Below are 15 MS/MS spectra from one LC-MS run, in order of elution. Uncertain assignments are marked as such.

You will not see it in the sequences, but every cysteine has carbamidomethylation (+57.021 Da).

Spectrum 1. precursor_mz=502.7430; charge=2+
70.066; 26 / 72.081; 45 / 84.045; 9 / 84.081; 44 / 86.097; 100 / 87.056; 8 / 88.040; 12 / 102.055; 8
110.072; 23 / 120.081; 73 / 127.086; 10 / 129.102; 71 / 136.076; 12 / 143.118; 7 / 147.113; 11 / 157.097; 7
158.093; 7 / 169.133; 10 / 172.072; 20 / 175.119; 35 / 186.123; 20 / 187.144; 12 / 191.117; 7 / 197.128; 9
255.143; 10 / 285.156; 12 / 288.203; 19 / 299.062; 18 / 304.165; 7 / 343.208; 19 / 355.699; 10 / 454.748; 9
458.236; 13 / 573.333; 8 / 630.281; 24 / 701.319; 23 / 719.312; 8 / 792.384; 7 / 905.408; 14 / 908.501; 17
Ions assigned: 120.081 is imm. F | 129.102 is a2 | 72.081 is imm. V | 175.119 is y1 | 70.066 is imm. P | 630.281 is y6 | 701.319 is y7 | 343.208 is y3 | 905.408 is y9 | 458.236 is y4 | 88.040 is imm. D | 255.143 is y2-17 | 158.093 is y1-17 | 157.097 is b2 | 304.165 is b3
Likeliest peptide: VGFAGDDAPR [0.99]
Explained intensity: 48%
Bond coverage: 7 of 9
Neutral mass: 1003.471 Da

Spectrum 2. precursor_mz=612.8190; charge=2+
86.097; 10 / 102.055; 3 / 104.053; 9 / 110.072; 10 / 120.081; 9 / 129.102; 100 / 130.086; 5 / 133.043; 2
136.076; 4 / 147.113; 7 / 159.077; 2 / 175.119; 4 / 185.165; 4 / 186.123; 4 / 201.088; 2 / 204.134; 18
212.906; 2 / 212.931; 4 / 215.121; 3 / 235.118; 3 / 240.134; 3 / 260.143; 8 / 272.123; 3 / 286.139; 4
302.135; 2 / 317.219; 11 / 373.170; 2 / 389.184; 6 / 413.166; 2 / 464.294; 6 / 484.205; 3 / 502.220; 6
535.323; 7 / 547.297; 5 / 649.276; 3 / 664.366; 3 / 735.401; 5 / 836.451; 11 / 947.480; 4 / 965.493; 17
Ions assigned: 129.102 is y1-18 | 204.134 is y2 | 965.493 is y9 | 317.219 is y3 | 836.451 is y8 | 86.097 is imm. L/I | 104.053 is imm. M | 120.081 is imm. F | 260.143 is b2 | 147.113 is y1 | 535.323 is y5 | 389.184 is b3 | 735.401 is y7 | 547.297 is y10^2 | 130.086 is y1-17 | 186.123 is y2-18 | 947.480 is y9-18 | 272.123 is int. AEA | 664.366 is y6 | 102.055 is imm. E | 373.170 is int. TAEA | 201.088 is int. AE | 302.135 is int. ETA
Likeliest peptide: MKETAEAFLGK [0.99]
Explained intensity: 80%
Bond coverage: 9 of 10
Neutral mass: 1223.623 Da

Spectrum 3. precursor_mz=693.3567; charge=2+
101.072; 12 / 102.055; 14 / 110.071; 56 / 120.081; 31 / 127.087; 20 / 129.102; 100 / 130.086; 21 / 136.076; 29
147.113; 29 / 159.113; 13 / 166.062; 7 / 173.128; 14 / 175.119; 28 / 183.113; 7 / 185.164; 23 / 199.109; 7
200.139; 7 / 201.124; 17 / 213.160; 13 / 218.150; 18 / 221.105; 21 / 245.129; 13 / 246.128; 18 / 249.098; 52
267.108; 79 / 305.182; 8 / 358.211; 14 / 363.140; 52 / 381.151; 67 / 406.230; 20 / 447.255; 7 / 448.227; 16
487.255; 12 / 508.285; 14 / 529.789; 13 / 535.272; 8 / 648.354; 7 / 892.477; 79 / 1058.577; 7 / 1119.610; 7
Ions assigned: 129.102 is y1-18 | 267.108 is b2 | 892.477 is y8 | 381.151 is b3 | 110.071 is imm. H | 363.140 is b3-18 | 249.098 is b2-18 | 120.081 is imm. F | 147.113 is y1 | 130.086 is y1-17 | 406.230 is y4 | 218.150 is y2 | 201.124 is y2-17 | 102.055 is a1 | 358.211 is int. IPF | 245.129 is int. PF | 487.255 is int. PFLE | 305.182 is y3 | 535.272 is y5 | 1119.610 is y10 | 200.139 is y2-18 | 648.354 is y6
Likeliest peptide: EHNIPFLETSAK [0.99]
Explained intensity: 73%
Bond coverage: 9 of 11
Source protein: Ras-related protein Rab-10 (DPMN_082337, A0A9D4BHC5)
Neutral mass: 1384.699 Da

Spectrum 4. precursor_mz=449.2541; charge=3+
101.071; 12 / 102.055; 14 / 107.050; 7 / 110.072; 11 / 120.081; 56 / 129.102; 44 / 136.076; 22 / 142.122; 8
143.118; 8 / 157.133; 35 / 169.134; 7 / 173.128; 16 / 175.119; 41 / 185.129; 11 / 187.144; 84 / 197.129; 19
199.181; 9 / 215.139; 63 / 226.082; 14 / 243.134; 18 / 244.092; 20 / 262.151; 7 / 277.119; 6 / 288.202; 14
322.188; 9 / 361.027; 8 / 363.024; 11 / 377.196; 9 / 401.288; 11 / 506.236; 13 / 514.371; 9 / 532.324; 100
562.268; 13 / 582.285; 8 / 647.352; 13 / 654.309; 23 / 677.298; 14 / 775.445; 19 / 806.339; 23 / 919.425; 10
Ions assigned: 532.324 is y4 | 187.144 is a2 | 215.139 is b2 | 120.081 is imm. F | 175.119 is y1 | 244.092 is int. EN | 197.129 is b2-18 | 775.445 is y6 | 243.134 is int. IE | 226.082 is int. EN-18 | 102.055 is imm. E | 647.352 is y5 | 322.188 is y2
Likeliest peptide: TIENIKDPLFR [0.99]
Explained intensity: 56%
Bond coverage: 6 of 10
Source protein: Dynein heavy chain (DPMN_092971, A0A9D4L4Y1)
Neutral mass: 1344.740 Da

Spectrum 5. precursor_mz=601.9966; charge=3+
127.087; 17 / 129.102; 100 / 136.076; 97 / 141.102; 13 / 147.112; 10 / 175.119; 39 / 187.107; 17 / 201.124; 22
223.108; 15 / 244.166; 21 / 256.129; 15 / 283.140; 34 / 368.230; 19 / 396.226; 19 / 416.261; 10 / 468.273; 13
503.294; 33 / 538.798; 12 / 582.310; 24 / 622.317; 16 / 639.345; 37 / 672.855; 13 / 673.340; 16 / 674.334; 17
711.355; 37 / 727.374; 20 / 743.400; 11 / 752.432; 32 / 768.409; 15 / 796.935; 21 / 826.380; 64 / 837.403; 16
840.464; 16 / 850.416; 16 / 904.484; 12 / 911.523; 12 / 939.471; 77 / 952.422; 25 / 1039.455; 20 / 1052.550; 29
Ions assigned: 939.471 is y8 | 826.380 is y7 | 175.119 is y1 | 711.355 is y6 | 639.345 is b6 | 283.140 is int. PAN | 752.432 is b7 | 1052.550 is y9 | 582.310 is y5 | 201.124 is a2 | 396.226 is int. PANI | 622.317 is b6-17 | 468.273 is y4 | 538.798 is b10-17^2
Likeliest peptide: DLKPANILLDENGHVR [0.99]
Explained intensity: 43%
Bond coverage: 8 of 15
Source protein: G protein-coupled receptor kinase (DPMN_008200, A0A9D4MVN8)
Neutral mass: 1802.968 Da

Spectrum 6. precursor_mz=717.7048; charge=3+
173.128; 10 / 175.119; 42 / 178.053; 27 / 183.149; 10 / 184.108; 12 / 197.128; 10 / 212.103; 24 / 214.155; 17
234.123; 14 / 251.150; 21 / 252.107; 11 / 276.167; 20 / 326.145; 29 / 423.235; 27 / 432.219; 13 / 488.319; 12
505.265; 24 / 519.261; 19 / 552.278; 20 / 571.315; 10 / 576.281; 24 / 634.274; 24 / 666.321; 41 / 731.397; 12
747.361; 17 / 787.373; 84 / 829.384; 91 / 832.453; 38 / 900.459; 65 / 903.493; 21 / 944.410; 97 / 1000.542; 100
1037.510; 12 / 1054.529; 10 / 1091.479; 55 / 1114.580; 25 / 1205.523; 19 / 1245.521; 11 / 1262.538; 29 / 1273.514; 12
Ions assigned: 1000.542 is y9 | 787.373 is b6 | 900.459 is b7 | 175.119 is y1 | 832.453 is y7 | 1114.580 is y10 | 212.103 is int. NP | 576.281 is b9^2 | 903.493 is y8 | 251.150 is int. LH | 276.167 is y2 | 519.261 is b8^2 | 731.397 is y6 | 488.319 is y4 | 1037.510 is b8 | 184.108 is int. NP-28 | 252.107 is int. HN
Likeliest peptide: TDRWIDLHNPATNEVITR [0.99]
Explained intensity: 47%
Bond coverage: 10 of 17
Source protein: methylmalonate-semialdehyde dehydrogenase (CoA acylating) (DPMN_094828, A0A9D4L5R8)
Neutral mass: 2150.093 Da

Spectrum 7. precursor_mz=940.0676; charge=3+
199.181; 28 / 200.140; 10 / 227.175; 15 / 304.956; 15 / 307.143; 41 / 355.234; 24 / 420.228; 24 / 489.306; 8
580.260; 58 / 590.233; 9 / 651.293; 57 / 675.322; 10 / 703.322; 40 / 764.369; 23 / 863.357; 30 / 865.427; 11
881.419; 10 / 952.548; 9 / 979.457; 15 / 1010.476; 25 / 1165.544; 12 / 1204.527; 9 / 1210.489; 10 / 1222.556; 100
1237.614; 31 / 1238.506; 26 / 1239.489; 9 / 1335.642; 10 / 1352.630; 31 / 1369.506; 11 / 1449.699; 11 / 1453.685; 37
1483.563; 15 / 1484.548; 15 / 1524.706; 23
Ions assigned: 1222.556 is y11 | 580.260 is y4 | 651.293 is y5 | 307.143 is y2 | 703.322 is b6 | 863.357 is b7 | 420.228 is y3 | 764.369 is y6 | 1483.563 is b13 | 979.457 is y8 | 1165.544 is y10 | 865.427 is y7 | 1369.506 is b12 | 1449.699 is y13 | 1335.642 is y12 | 675.322 is a6 | 1204.527 is y11-18 | 590.233 is b5
Likeliest peptide: SCREGICGSCAMNIGGENTLACLCK [0.99]
Explained intensity: 60%
Bond coverage: 14 of 24
Source protein: Succinate dehydrogenase [ubiquinone] iron-sulfur subunit, mitochondrial (DPMN_124049, A0A9D4JRV0)
Neutral mass: 2817.181 Da

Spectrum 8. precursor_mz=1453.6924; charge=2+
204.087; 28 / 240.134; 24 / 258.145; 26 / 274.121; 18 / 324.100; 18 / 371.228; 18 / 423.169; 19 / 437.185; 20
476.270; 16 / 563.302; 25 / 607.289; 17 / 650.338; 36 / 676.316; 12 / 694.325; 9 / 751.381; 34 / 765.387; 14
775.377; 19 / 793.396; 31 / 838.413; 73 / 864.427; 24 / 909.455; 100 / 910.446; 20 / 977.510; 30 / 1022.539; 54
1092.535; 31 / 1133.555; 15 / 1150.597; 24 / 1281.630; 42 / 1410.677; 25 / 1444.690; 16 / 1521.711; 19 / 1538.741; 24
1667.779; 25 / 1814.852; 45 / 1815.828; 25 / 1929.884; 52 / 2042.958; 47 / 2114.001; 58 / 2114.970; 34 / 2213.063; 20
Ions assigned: 909.455 is y9 | 838.413 is y8 | 2114.001 is y19 | 1022.539 is y10 | 1929.884 is y17 | 2042.958 is y18 | 1814.852 is y16 | 1281.630 is y12 | 650.338 is y6 | 751.381 is y7 | 793.396 is b6 | 1092.535 is b9 | 977.510 is b8 | 258.145 is b2 | 1410.677 is y13 | 563.302 is y5 | 1667.779 is y15 | 240.134 is b2-18 | 864.427 is b7 | 1538.741 is y14 | 1150.597 is y11 | 437.185 is int. LCY | 2213.063 is y20 | 1521.711 is y14-17 | 775.377 is b6-18 | 423.169 is int. CYV | 371.228 is b3 | 324.100 is int. CY | 274.121 is int. LC | 476.270 is y4 | 1444.690 is parent-18^2 | 1133.555 is y11-17 | 676.316 is b5-18 | 694.325 is b5
Likeliest peptide: EKLCYVALDFEQEMQIASTSSSLEK [0.99]
Explained intensity: 88%
Bond coverage: 19 of 24
Source protein: Actin (DPMN_090958, A0A9D4QYS5)
Neutral mass: 2905.370 Da

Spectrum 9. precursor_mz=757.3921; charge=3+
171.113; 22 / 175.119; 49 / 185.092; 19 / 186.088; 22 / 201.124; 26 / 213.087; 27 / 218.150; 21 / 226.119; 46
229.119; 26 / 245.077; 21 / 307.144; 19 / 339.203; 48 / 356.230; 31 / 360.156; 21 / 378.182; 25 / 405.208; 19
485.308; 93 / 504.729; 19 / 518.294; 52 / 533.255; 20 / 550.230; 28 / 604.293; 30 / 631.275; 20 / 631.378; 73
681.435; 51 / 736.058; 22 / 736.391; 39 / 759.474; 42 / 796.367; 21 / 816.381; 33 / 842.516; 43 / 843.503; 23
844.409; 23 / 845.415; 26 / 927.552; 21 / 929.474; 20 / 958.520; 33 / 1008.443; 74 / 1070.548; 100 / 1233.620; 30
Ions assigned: 1070.548 is b10 | 631.378 is y5 | 518.294 is y4 | 175.119 is y1 | 759.474 is y6 | 736.391 is parent-64^3 13C | 1233.620 is b11 | 201.124 is a2 | 229.119 is b2 | 736.058 is parent-64^3 | 929.474 is y15^2 | 405.208 is y3
Likeliest peptide: LDLAGRDLTDYM[+15.9949]MKILTER [0.50] or LDLAGRDLTDYMM[+15.9949]KILTER [0.45]
The fragments leave the site open.
Neutral mass: 2269.154 Da

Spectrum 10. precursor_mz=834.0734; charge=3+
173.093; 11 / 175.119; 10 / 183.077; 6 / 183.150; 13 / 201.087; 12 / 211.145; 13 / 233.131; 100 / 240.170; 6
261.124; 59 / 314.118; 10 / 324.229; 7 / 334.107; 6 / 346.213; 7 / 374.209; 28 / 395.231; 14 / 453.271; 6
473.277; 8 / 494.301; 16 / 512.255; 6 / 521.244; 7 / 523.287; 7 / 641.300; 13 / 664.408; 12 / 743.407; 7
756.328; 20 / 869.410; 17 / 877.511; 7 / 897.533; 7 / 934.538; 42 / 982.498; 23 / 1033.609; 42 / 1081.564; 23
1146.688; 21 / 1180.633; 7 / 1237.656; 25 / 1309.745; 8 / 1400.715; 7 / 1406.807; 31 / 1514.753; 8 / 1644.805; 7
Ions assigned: 1237.656 is y11 | 1081.564 is y9 | 982.498 is y8 | 756.328 is y6 | 869.410 is y7 | 641.300 is y5 | 201.087 is b2 | 173.093 is a2 | 314.118 is b3-18 | 175.119 is y1 | 1514.753 is y13 | 324.229 is int. PLL | 1400.715 is y12 | 1180.633 is y10 | 334.107 is int. MSD | 453.271 is int. PLLE | 512.255 is y4 | 183.077 is b2-18
Likeliest peptide: EAMSDPLLENYGVVLLDEAHER [0.99]
Explained intensity: 32%
Bond coverage: 12 of 21
Source protein: RNA helicase (DPMN_098308, A0A9D4LDF8)
Neutral mass: 2499.198 Da

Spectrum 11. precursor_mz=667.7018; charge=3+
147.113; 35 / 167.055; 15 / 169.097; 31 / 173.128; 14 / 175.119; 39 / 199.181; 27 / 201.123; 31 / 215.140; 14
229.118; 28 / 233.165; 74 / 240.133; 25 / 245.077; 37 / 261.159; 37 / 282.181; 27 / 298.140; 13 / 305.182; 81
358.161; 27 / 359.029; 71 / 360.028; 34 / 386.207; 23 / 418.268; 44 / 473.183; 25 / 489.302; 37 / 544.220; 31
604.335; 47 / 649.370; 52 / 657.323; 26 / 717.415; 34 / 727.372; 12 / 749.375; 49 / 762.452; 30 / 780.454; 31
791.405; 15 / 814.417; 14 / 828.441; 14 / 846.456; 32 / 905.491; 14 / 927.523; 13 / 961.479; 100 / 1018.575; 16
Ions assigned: 961.479 is y9 | 305.182 is y3 | 233.165 is int. IF-28 | 649.370 is b6-18 | 604.335 is y6 | 418.268 is y4 | 261.159 is int. IF | 489.302 is y5 | 245.077 is int. DE | 147.113 is y1 | 717.415 is y7 | 846.456 is y8 | 780.454 is b7 | 201.123 is y4-17^2 | 169.097 is int. PA | 762.452 is b7-18 | 229.118 is int. ID | 358.161 is int. IDE | 282.181 is int. PAI | 240.133 is b2-18 | 386.207 is b3 | 828.441 is y8-18 | 927.523 is b8
Likeliest peptide: EKQPAIIFIDELDAIGTK [0.99]
Explained intensity: 68%
Bond coverage: 11 of 17
Source protein: AAA+ ATPase domain-containing protein (DPMN_110236, A0A9D4KC81)
Neutral mass: 2000.084 Da

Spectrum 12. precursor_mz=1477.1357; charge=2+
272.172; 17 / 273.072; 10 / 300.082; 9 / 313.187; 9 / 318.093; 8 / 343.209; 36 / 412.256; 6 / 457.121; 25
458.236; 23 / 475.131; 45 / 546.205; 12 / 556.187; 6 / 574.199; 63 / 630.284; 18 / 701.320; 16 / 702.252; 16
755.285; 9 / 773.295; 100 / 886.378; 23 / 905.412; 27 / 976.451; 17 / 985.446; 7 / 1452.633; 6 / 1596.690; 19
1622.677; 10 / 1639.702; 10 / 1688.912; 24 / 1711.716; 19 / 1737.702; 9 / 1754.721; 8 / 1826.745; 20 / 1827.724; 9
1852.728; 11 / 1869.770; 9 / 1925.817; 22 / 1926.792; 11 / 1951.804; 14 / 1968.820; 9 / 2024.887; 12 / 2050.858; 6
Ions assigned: 343.209 is y3 | 905.412 is y9 | 458.236 is y4 | 1596.690 is y16 | 630.284 is y6 | 272.172 is y2 | 976.451 is y10 | 701.320 is y7 | 1452.633 is y14
Likeliest peptide: [+42.0106]-CDEDVAALVIDNGSGMCKAGFAGDDAPR [0.90]
Explained intensity: 24%
Bond coverage: 9 of 27
Source protein: Cytoplasmic actin (DPMN_085242, O76784)
Neutral mass: 2952.257 Da

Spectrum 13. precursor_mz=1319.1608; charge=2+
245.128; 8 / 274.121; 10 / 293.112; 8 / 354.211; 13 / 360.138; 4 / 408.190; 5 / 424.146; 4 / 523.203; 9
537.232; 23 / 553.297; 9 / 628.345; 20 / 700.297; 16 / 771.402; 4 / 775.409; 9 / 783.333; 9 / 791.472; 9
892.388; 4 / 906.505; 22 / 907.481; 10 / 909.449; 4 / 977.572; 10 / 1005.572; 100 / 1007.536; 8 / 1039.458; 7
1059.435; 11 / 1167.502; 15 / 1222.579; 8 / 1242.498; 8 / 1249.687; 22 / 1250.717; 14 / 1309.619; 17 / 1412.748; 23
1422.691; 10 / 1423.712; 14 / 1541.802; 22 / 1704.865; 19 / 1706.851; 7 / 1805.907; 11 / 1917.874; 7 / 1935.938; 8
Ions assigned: 1005.572 is b10 | 1412.748 is b13 | 537.232 is int. PFYE | 906.505 is b9 | 1541.802 is b14 | 1249.687 is b12 | 1704.865 is b15 | 700.297 is int. PFYEY | 354.211 is b4 | 1805.907 is b16 | 977.572 is a10 | 523.203 is int. EYTE | 553.297 is int. PLNLD | 791.472 is b8 | 245.128 is int. PF | 293.112 is int. YE | 408.190 is int. PFY | 771.402 is b14^2 | 360.138 is int. TEE
Likeliest peptide: KGPAPLNLDVPFYEYTEENSVVVG [0.90]
Explained intensity: 62%
Bond coverage: 9 of 23
Source protein: Cytochrome b-c1 complex subunit Rieske, mitochondrial (DPMN_176716, A0A9D4E9Z3)
Neutral mass: 2636.307 Da

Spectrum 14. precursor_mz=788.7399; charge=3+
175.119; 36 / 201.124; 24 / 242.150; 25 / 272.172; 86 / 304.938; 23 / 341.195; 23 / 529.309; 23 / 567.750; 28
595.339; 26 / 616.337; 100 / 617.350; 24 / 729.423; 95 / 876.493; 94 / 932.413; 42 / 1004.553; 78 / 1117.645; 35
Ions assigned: 616.337 is y6 | 729.423 is y7 | 876.493 is y8 | 272.172 is y2 | 1004.553 is y9 | 932.413 is b9 | 175.119 is y1 | 1117.645 is y10 | 242.150 is int. LQ | 201.124 is int. IS | 529.309 is y5
Likeliest peptide: VAM[+15.9949]QDATAQMALLQFISSGLPR [0.75] or VAMQDATAQM[+15.9949]ALLQFISSGLPR [0.10]
The fragments leave the site open.
Neutral mass: 2363.198 Da

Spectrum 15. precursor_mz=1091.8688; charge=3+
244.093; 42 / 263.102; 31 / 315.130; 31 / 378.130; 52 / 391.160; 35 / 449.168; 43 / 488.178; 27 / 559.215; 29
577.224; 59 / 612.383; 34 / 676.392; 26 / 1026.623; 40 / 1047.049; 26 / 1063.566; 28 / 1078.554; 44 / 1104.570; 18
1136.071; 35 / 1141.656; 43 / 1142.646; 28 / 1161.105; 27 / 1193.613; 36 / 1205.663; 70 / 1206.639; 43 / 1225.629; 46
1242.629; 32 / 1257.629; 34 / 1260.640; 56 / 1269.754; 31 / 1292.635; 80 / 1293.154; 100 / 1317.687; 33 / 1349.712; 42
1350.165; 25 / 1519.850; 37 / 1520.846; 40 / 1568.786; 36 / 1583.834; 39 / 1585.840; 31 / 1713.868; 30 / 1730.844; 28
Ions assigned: 1292.635 is y22^2 | 1205.663 is y10 | 577.224 is b6 | 1260.640 is y22-64^2 | 378.130 is int. FDD | 1078.554 is y18^2 | 1141.656 is y10-64 | 449.168 is int. AFDD | 1520.846 is y13-64 13C | 1583.834 is y13 | 1519.850 is y13-64 | 1136.071 is y19^2 | 391.160 is b4 | 612.383 is y5-64 | 1269.754 is y11-64 | 559.215 is b6-18 | 488.178 is b5-18 | 676.392 is y5
Likeliest peptide: GAFDDAIAELDSLDQESYKDSTLIM[+15.9949]QLLR [0.90]
Explained intensity: 50%
Bond coverage: 8 of 28
Source protein: 14-3-3 domain-containing protein (DPMN_189858, A0A9D4IB75)
Neutral mass: 3272.585 Da

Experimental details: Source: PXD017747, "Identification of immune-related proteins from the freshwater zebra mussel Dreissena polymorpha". Biological source: Dreissena polymorpha. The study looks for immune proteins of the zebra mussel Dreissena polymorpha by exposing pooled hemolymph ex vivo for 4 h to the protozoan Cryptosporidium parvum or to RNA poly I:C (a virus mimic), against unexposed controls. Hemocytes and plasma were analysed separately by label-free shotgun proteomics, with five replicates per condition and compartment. Peptides were generated by digestion with trypsin. MS/MS acquired on Q Exactive HF.